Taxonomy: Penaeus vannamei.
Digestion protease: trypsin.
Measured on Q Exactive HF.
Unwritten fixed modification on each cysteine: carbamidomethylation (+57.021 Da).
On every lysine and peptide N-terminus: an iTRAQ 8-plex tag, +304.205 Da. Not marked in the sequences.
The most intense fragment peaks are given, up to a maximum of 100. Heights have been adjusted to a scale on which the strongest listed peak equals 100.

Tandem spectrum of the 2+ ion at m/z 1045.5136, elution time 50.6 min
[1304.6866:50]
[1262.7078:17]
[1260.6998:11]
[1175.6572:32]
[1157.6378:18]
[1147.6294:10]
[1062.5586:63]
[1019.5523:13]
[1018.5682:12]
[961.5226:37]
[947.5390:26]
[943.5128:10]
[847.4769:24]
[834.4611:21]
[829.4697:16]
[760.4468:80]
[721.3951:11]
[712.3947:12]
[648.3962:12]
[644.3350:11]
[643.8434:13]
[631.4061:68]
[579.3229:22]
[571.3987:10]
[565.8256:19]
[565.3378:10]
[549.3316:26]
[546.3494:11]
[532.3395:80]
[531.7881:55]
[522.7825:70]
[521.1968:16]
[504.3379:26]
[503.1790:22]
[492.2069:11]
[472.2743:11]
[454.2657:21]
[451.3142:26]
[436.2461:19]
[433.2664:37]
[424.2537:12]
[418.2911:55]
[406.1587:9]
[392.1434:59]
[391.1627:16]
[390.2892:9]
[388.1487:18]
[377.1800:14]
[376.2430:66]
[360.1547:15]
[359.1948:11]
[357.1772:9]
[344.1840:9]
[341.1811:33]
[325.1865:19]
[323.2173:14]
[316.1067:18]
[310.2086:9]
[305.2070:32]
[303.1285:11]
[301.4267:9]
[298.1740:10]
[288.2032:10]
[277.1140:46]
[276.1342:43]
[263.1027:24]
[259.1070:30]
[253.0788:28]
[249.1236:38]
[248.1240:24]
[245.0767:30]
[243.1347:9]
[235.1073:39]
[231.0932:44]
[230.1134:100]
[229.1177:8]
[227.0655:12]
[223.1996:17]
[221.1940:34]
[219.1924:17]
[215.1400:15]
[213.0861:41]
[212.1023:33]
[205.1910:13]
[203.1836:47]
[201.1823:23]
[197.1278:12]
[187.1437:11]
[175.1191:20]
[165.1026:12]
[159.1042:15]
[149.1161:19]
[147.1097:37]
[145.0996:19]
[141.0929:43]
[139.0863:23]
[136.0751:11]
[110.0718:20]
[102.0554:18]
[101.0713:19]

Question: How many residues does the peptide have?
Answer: The peptide is 16 residues long.

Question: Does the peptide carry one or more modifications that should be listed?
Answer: The answer is no.

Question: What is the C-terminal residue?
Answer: T, threonine.

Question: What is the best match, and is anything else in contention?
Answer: {"AGVVESNTIEFEDFQT": "99%"}

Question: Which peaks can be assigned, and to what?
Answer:
101.0713 Q immonium
102.0554 y1-H2O
230.1134 y2-H2O
231.0932 y2-NH3
248.1240 y2
303.1285 internal SNT
376.2430 b1
377.1800 y3-H2O
388.1487 internal EFE-H2O
392.1434 internal FED
406.1587 internal EFE
433.2664 b2
492.2069 y4-H2O
504.3379 a3
532.3395 b3
631.4061 b4
760.4468 b5
829.4697 b6-H2O
847.4769 b6
943.5128 b7-H2O
961.5226 b7
1062.5586 b8
1157.6378 b9-H2O
1175.6572 b9
1304.6866 b10

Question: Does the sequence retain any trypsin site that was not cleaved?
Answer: No.